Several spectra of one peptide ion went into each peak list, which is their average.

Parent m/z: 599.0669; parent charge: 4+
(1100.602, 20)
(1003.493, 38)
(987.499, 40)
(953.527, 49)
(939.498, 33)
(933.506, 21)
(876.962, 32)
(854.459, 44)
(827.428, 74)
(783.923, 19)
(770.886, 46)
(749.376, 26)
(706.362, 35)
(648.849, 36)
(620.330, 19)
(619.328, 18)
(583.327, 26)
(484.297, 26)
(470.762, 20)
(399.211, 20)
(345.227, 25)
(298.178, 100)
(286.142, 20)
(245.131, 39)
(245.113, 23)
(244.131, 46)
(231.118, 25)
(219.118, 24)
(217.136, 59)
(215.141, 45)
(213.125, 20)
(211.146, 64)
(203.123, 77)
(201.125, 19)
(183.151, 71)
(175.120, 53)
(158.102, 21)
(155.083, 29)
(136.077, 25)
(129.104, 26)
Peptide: IEN(+0.98)GILVLEDINEHPFRVER
How sure: 90%
PTMs: deamidation on N3; Backbone bonds with an ion: 8 of 19; From protein: Murein tetrapeptide carboxypeptidase (ldcA, P76008); Protein positions: 192-211; Species: Escherichia coli
Fragment assignments: 175.120 y1; 470.762 y7++; 648.849 y10++; 706.362 y11++; 770.886 y12++; 827.428 y13++; 876.962 y14++; 933.506 y15++; 215.141 a2; 286.142 N(+0.98)GI internal

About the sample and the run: Sampled organism(s): Escherichia coli. Fragment ions were generated by HCD.